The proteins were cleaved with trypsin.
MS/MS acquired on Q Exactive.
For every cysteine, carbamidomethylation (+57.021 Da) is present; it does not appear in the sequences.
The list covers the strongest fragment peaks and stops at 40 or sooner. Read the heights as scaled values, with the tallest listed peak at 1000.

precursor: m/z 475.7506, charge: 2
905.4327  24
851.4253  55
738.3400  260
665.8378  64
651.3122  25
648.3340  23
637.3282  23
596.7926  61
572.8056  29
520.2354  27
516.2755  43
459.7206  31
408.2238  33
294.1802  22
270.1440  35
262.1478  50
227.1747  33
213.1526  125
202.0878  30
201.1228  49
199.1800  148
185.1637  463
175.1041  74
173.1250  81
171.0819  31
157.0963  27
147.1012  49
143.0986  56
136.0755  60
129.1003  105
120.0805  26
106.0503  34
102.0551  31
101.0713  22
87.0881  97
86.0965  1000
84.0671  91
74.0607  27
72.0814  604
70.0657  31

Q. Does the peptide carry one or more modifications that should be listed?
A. Modifications to report: none.

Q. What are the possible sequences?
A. VLSNENFK
Confidence in the match: confident, 98%

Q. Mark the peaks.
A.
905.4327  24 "unassigned"
851.4253  55 "y7"
738.3400  260 "y6"
665.8378  64 "unassigned"
651.3122  25 "y5"
648.3340  23 "unassigned"
637.3282  23 "unassigned"
596.7926  61 "unassigned"
572.8056  29 "unassigned"
520.2354  27 "y4-NH3"
516.2755  43 "unassigned"
459.7206  31 "unassigned"
408.2238  33 "y3"
294.1802  22 "y2"
270.1440  35 "unassigned"
262.1478  50 "unassigned"
227.1747  33 "unassigned"
213.1526  125 "unassigned"
202.0878  30 "unassigned"
201.1228  49 "int. LS"
199.1800  148 "unassigned"
185.1637  463 "a2"
175.1041  74 "unassigned"
173.1250  81 "unassigned"
171.0819  31 "unassigned"
157.0963  27 "unassigned"
147.1012  49 "unassigned"
143.0986  56 "unassigned"
136.0755  60 "unassigned"
129.1003  105 "unassigned"
120.0805  26 "immonium F"
106.0503  34 "unassigned"
102.0551  31 "immonium E"
101.0713  22 "unassigned"
87.0881  97 "unassigned"
86.0965  1000 "immonium L/I"
84.0671  91 "unassigned"
74.0607  27 "unassigned"
72.0814  604 "immonium V"
70.0657  31 "unassigned"